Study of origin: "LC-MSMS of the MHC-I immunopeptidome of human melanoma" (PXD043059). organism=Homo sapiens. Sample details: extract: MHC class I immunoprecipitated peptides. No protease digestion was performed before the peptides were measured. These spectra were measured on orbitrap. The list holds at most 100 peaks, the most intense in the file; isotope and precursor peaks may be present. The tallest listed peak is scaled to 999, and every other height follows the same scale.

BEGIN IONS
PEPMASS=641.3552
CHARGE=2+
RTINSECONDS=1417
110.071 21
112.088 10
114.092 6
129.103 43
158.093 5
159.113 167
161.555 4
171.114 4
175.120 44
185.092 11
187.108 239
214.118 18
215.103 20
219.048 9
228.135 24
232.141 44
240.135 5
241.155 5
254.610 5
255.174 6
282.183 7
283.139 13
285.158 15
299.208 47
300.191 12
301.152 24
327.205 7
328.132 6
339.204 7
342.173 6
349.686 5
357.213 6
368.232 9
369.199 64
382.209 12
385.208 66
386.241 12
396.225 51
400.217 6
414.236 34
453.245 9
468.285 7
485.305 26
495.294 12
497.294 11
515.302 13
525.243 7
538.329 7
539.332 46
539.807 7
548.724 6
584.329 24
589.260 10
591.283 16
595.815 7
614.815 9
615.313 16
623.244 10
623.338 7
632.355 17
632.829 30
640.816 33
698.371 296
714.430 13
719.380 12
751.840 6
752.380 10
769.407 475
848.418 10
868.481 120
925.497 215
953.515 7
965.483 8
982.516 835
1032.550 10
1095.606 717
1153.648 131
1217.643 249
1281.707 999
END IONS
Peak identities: 175.120 is y1 +R, 232.141 is y2 +G, 369.199 is y3 +H, 497.294 is y4 +K, 584.329 is y5 +S, 349.686 is y7^2 +GG, 769.407 is y8 +A, 385.208 is y8^2, 868.481 is y9 +V, 925.497 is y10 +G, 982.516 is y11 +G, 1095.606 is y12 +I, 187.108 is b2 +SV, 300.191 is b3 +I, 357.213 is b4 +G, 414.236 is b5 +G, 158.093 is y1-NH3, 623.338 is y6-H2O, 752.380 is y8-NH3, 965.483 is y11-NH3, 282.183 is b3-H2O, 339.204 is b4-H2O, 396.225 is b5-H2O, 495.294 is b6-H2O, 1032.550 is b12-H2O, 159.113 is a2, 386.241 is a5, 632.355 is p-H2O^2, 1281.707 is p, 171.114 is int. IG, 214.118 is int. GGV, 228.135 is int. IGG, 285.158 is int. GGVA, 327.205 is int. VIGG, 110.071 is H immonium, 112.088 is R-NH3 immonium
Best candidate: SVIGGVAGGSKHGR
How sure: very strong, 99%
Modified residues: none
Calculated monoisotopic mass: 1280.6949 Da
Precursor error: +0.7 ppm
Share of listed intensity explained: 78%
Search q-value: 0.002
Taxon: Homo sapiens
Residues the ladder does not order: S1-V2